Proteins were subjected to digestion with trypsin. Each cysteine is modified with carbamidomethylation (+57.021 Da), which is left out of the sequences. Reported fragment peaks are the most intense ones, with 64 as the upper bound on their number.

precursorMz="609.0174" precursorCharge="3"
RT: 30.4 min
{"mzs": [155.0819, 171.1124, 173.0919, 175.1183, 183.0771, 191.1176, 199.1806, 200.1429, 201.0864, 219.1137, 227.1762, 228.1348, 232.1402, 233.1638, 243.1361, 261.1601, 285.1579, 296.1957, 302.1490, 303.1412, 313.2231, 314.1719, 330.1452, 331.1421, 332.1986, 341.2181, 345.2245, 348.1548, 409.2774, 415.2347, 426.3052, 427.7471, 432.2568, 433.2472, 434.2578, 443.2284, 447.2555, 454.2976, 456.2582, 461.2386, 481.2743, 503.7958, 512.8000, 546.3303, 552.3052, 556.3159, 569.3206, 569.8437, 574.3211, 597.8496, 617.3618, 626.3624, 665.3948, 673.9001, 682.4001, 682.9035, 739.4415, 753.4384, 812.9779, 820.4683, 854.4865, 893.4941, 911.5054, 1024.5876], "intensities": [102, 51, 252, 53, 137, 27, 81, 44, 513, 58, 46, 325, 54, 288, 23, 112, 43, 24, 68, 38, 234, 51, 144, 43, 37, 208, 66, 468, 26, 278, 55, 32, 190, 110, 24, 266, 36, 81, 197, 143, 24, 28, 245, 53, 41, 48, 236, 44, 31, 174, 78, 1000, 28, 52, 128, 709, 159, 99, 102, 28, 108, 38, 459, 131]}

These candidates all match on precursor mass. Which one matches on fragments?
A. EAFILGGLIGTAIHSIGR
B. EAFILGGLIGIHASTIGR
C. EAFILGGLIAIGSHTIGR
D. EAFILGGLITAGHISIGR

Option A: EAFILGGLIGTAIHSIGR.

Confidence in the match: very strong
Annotation: internal LG 171.1124, a2 173.0919, y1 175.1183, b2-18 183.0771, internal AF-28 191.1176, internal IL-28 199.1806, b2 201.0864, internal AF 219.1137, internal IL 227.1762, internal LGG 228.1348, y2 232.1402, internal FI-28 233.1638, internal FI 261.1601, y5^2+ 285.1579, b3-18 330.1452, internal AFI 332.1986, internal ILGG 341.2181, y3 345.2245, b3 348.1548, y4-17 415.2347, y8^2+ 427.7471, y4 432.2568, a4 433.2472, b4-18 443.2284, y9-18^2+ 447.2555, y9^2+ 456.2582, b4 461.2386, y10-18^2+ 503.7958, y10^2+ 512.8000, a5 546.3303, b5-18 556.3159, y5 569.3206, b5 574.3211, y12^2+ 597.8496, y13-18^2+ 617.3618, y13^2+ 626.3624, y14-18^2+ 673.9001, y6 682.4001, y14^2+ 682.9035, y15^2+ 739.4415, y7 753.4384, y16^2+ 812.9779, y8 854.4865, y9-18 893.4941, y9 911.5054, y10 1024.5876